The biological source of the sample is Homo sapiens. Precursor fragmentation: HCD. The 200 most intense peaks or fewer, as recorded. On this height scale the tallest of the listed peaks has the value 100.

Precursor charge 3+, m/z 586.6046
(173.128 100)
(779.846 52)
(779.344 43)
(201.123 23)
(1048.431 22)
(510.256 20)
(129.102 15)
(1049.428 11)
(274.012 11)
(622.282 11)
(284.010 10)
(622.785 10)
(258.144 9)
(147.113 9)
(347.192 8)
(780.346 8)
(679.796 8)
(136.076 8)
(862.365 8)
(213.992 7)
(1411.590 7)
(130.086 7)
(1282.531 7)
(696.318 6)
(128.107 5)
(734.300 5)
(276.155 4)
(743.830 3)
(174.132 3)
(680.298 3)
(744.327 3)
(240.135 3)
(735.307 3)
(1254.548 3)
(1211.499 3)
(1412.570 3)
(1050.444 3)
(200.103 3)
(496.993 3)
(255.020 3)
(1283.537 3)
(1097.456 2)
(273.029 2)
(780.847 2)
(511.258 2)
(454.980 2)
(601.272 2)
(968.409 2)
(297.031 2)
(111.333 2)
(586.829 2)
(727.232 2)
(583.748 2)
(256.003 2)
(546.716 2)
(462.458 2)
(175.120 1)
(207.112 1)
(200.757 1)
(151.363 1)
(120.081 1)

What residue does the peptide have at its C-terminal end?
That is lysine (K).

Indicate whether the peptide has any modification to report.
Yes, specifically deamidation on N5.

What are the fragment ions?
| m/z | ion |
|---|---|
| 147.113 | y1+ |
| 276.155 | y2+ |
| 347.192 | y3+ |
| 510.256 | y4+ |
| 696.318 | y6+ |
| 622.282 | y10++ |
| 679.796 | y11++ |
| 743.830 | y12++ |
| 779.344 | y13++ |
| 201.123 | b2+ |
| 129.102 | y1-H2O+ |
| 130.086 | y1-NH3+ |
| 258.144 | y2-H2O+ |
| 173.128 | a2+ |
| 200.103 | int(AQ) |
| 120.081 | imm. F |
| 136.076 | imm. Y |
| 174.132 | a2+ iso1 |
| 511.258 | y4+ iso1 |
| 622.785 | y10++ iso1 |
| 680.298 | y11++ iso1 |
| 744.327 | y12++ iso1 |
| 779.846 | y13++ iso1 |
| 780.346 | y13++ iso2 |
| 780.847 | y13++ iso3 |

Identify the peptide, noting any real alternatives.
1) TVAQN[+0.9840]ERFDADYAEK 0.98

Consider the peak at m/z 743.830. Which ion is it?
At m/z 743.830 the ion is y12++, which denotes the last 12 residues (QNERFDADYAEK), charge 2+.

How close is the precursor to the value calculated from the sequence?
With a calculated m/z of 586.6041, the error comes to +0.9 ppm.